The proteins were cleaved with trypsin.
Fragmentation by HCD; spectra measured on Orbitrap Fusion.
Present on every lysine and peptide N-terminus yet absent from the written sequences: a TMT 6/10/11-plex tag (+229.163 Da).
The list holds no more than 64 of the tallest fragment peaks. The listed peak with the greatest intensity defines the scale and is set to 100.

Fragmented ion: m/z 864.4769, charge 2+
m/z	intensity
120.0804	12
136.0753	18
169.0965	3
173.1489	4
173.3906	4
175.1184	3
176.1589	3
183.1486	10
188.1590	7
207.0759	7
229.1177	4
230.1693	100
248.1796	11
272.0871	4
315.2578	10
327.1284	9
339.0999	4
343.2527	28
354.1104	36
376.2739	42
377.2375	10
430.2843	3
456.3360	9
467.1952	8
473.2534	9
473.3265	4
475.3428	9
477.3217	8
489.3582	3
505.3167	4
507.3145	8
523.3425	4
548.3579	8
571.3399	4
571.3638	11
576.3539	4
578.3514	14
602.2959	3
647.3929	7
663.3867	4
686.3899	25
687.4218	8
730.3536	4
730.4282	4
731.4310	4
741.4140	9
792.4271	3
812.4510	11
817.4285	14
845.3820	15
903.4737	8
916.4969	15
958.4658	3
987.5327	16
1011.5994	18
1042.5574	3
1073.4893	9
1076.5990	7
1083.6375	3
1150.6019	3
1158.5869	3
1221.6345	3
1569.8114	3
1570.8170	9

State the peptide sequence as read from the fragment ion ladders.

Precursor: m/z 864.4769; charge: 2+; neutral mass: 1726.939 Da.

With water plus a proton (19.018) as the starting point, the y ladder from the C-terminus reads:
y1 376.2739: +357.2561 = K(+229.16)
y2 507.3145: +131.0406 = M
y3 578.3514: +71.0369 = A
y4 741.4140: +163.0626 = Y
y5 812.4510: +71.0370 = A
y7 1042.5574: +230.1064 = a gap that may be E + T, or M + V (this step gives no order)
Mass difference, last y ion to MH+: 685.39 = a gap, left open

The b ions, taken from the N-terminus, build up from a proton (1.007):
b1 343.2527: +342.2454 = L/I with the terminal +229.16
b2 456.3360: +113.0833 = L/I
b3 571.3638: +115.0278 = D
b4 686.3899: +115.0261 = D
b5 817.4285: +131.0386 = M
b6 916.4969: +99.0684 = V
b7 987.5327: +71.0358 = A
b8 1150.6019: +163.0692 = Y
b9 1221.6345: +71.0326 = A
Gap from the last b ion to MH+ - H2O: 488.30 = a gap that may be K(+229.16) + M (this step gives no order)

Peptide match LIDDMVAYAMK; calc. mass 1726.940 Da. The ladders do not distinguish L from I.

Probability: 99%
Identified fragments:
376.2739  y1 +K
507.3145  y2 +M
578.3514  y3 +A
741.4140  y4 +Y
812.4510  y5 +A
1042.5574  y7 +MV
343.2527  b1 +L
456.3360  b2 +I
571.3638  b3 +D
686.3899  b4 +D
817.4285  b5 +M
916.4969  b6 +V
987.5327  b7 +A
1150.6019  b8 +Y
1221.6345  b9 +A
315.2578  a1
136.0753  immonium Y
230.1693  cleaved tag